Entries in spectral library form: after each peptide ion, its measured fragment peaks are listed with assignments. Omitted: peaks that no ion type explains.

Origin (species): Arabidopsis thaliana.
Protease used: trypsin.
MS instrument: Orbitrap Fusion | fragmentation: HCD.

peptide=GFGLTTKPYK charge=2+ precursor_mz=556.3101
84.0816 : 16.42 [imm. K-17]
86.0975 : 38.90 [imm. L/I]
120.0824 : 40.79 [imm. F]
129.1039 : 31.83 [y(1)-18]
130.0875 : 11.90 [y(1)-17]
136.0775 : 100.00 [imm. Y]
143.1191 : 12.47 [int(GL-28)]
147.1150 : 19.31 [y(1)]
171.1151 : 8.36 [int(GL)]
177.1047 : 92.07 [a(2)]
205.1001 : 41.31 [b(2)]
230.1522 : 13.56 [int(TK)]
262.1226 : 56.45 [b(3)]
310.1802 : 10.05 [y(2)]
407.2366 : 63.98 [y(3)]
445.2650 : 6.40 [y(8)-18^2]
454.2736 : 22.74 [y(8)^2]
527.8071 : 9.13 [y(9)^2]
535.3327 : 11.40 [y(4)]
559.2958 : 6.07 [b(6)-18]
636.3813 : 21.19 [y(5)]
737.4313 : 64.70 [y(6)]
850.5193 : 8.80 [y(7)]
907.5386 : 60.70 [y(8)]
948.5060 : 19.98 [b(9)-17]
Confidence: 0.99

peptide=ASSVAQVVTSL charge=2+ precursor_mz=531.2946
86.0974 : 38.23 [imm. L/I]
101.0723 : 3.96 [imm. Q]
131.0833 : 15.33 [a(2)]
132.1036 : 52.69 [y(1)]
159.0786 : 18.13 [b(2)]
159.1150 : 10.33 [int(SV-28)]
161.0943 : 18.97 [int(TS-28)]
171.0788 : 6.54 [int(TS-18)]
171.1513 : 6.74 [int(VV-28)]
187.1104 : 7.79 [int(SV)]
189.0897 : 49.83 [int(TS)]
199.1472 : 11.43 [int(VV)]
200.1060 : 23.56 [int(AQ)]
200.1424 : 3.31 [int(QV-28)]
201.1265 : 28.66 [y(2)-18]
219.1373 : 100.00 [y(2)]
228.1014 : 24.08 [b(3)-18]
228.1376 : 6.83 [int(QV)]
240.1380 : 4.10 [int(SVA-18)]
246.1118 : 4.38 [b(3)]
258.1488 : 12.27 [int(SVA)]
282.1860 : 4.53 [int(VVT-18)]
299.1766 : 40.87 [int(VAQ)]
300.1968 : 9.23 [int(VVT)]
302.1763 : 7.89 [y(3)-18]
317.1867 : 7.00 [a(4)]
320.1870 : 34.52 [y(3)]
327.1715 : 24.13 [b(4)-18]
327.2063 : 5.47 [int(QVV)]
345.1826 : 11.43 [b(4)]
386.2106 : 6.79 [int(SVAQ)]
388.2243 : 4.15 [a(5)]
398.2473 : 12.66 [int(VAQV)]
401.2461 : 6.92 [y(4)-18]
416.2216 : 8.44 [b(5)]
419.2583 : 5.74 [y(4)]
500.3169 : 5.22 [y(5)-18]
518.3282 : 6.09 [y(5)]
526.2725 : 12.07 [b(6)-18]
544.2829 : 15.84 [b(6)]
615.3593 : 4.24 [a(7)]
625.3416 : 16.69 [b(7)-18]
626.3323 : 4.36 [b(7)-17]
643.3525 : 23.91 [b(7)]
699.4062 : 3.48 [y(7)-18]
724.4134 : 4.76 [b(8)-18]
742.4243 : 3.60 [b(8)]
Confidence: 0.99